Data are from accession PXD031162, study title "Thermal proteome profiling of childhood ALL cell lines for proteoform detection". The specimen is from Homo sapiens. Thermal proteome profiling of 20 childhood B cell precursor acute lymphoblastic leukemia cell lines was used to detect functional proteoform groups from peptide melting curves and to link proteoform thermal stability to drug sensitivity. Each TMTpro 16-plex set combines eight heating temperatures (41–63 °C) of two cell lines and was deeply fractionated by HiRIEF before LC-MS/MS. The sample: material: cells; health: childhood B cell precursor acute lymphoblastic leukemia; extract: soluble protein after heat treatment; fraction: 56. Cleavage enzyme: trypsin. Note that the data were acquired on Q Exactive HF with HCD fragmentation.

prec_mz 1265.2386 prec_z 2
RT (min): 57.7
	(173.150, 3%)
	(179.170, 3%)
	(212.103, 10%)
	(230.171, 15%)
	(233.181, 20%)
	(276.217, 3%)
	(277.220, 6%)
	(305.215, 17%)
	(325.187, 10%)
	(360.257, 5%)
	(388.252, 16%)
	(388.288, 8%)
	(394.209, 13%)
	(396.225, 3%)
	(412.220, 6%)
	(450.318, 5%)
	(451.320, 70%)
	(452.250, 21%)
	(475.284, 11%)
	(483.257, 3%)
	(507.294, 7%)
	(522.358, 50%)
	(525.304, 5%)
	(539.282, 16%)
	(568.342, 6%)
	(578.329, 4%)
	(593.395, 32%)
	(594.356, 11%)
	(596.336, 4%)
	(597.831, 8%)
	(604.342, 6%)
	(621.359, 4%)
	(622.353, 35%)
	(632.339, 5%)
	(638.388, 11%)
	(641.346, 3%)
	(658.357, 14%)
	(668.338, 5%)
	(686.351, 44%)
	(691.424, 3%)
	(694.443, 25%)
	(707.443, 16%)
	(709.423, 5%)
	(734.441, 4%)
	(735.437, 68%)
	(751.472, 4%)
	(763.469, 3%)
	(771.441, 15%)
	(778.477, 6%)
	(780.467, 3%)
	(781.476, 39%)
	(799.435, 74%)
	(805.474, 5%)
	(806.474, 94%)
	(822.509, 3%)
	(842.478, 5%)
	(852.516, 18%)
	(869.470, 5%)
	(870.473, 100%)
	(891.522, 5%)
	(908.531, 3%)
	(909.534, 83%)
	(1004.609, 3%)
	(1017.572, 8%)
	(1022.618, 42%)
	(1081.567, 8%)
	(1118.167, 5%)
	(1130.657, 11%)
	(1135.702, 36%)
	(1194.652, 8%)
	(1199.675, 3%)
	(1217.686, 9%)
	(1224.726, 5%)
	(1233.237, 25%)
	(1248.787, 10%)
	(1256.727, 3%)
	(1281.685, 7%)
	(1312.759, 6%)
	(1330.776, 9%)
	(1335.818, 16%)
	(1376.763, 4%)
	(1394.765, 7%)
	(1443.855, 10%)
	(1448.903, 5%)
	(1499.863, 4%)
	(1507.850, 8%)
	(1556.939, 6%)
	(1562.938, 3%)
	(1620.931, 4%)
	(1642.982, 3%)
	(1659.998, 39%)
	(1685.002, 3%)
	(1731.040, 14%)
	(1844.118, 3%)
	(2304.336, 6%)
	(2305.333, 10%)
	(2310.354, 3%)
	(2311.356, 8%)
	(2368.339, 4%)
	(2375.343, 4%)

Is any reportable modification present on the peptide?
Yes, namely a TMTpro tag on the N-terminus, oxidation on M1 and a TMTpro tag on K19.

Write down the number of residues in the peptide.
Residue count: 19.

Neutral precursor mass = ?
Mass (neutral) 2528.463 Da, computed as (m/z − 1.00728) × 2.

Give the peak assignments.
870.473 = b5; 806.474 = b5-CH4SO; 909.534 = y7; 799.435 = b4; 451.320 = y1; 735.437 = b4-CH4SO; 522.358 = y2; 686.351 = b3; 1022.618 = y8; 781.476 = y5; 1659.998 = y14; 1135.702 = y9; 622.353 = b3-CH4SO; 593.395 = y3; 1233.237 = parent-CH4SO++; 694.443 = y4; 452.250 = b1; 852.516 = y6; 305.215 = tag ion; 539.282 = b2; 1335.818 = y11; 771.441 = a4; 1731.040 = y15; 658.357 = a3; 475.284 = b2-CH4SO; 1130.657 = b8-CH4SO; 638.388 = internal PNLSII; 325.187 = internal PNL; 212.103 = internal PN; 1443.855 = b11-CH4SO; 1248.787 = y10; 1217.686 = b9-CH4SO; 1330.776 = b10-CH4SO; 1507.850 = b11; 1194.652 = b8; 1081.567 = b7; 1017.572 = b7-CH4SO; 1281.685 = b9; 1394.765 = b10; 412.220 = internal PNLS; 1556.939 = b12-CH4SO; 525.304 = internal PNLSI; 1448.903 = y12; 842.478 = a5; 891.522 = y7-H2O; 668.338 = b3-H2O; 1376.763 = b10-H2O; 1620.931 = b12; 1844.118 = y16; 396.225 = internal IAPN; 1562.938 = y13; 1256.727 = parent-NH3++; 1004.609 = y8-H2O; 1642.982 = y14-NH3; 1685.002 = b14-CH4SO; 763.469 = y5-H2O

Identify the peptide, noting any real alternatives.
1. [+304.2071]-M[+15.9949]SFIAPNLSIIIGASTAAK[+304.2071] (prob. 0.99)